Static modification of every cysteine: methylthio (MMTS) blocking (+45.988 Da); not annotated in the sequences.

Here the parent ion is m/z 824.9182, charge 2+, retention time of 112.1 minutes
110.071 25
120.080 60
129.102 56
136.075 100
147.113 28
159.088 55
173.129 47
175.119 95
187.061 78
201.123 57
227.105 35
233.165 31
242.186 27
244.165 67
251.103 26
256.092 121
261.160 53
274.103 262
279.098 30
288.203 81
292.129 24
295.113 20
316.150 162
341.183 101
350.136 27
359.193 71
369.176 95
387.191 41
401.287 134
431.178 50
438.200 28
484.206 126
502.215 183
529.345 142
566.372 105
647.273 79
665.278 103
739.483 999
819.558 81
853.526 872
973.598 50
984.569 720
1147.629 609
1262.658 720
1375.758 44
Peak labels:
- y1 +R, 175.119
- y2 +I, 288.203
- y3 +I, 401.287
- y4 +Q, 529.345
- y6 +PI, 739.483
- y7 +N, 853.526
- y8 +M, 984.569
- y9 +Y, 1147.629
- y10 +D, 1262.658
- b3 +ADS, 274.103
- b4 +L, 387.191
- b5 +D, 502.215
- b6 +Y, 665.278
- b3-H2O, 256.092
- b4-H2O, 369.176
- b5-H2O, 484.206
- b6-H2O, 647.273
- a4, 359.193
- SL-CO internal, 173.129
- SL internal, 201.123
- DY-CO internal, 251.103
- DY internal, 279.098
- YM internal, 295.113
- DSL internal, 316.150
- DSLD internal, 431.178
- imm Y, 136.075
Interpretation: ADSLDYMNPIQIIR
Match confidence: 0.99
Modified residues: none | Error: -4.4 ppm | Bonds covered: 10 of 13 | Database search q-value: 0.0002 | Protein: RNA helicase (POCTA_138.1.T0130211, A0A8S1SRF8) | Residues whose order the peaks leave open: A1-S3, P9-I10

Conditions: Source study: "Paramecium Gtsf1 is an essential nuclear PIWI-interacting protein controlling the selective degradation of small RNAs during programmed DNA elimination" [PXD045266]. The biological source of the sample is Paramecium triaurelia. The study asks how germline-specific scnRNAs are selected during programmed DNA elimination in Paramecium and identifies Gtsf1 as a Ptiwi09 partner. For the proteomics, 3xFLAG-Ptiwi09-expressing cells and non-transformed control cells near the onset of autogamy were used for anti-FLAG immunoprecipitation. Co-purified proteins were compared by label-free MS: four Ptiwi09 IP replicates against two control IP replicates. Experimental condition: strain: 51; material: whole cells; time: about 1.5 h before onset of autogamy; extract: anti-FLAG immunoprecipitation. Digestion of the proteins employed trypsin. Instrument = LTQ Orbitrap Elite.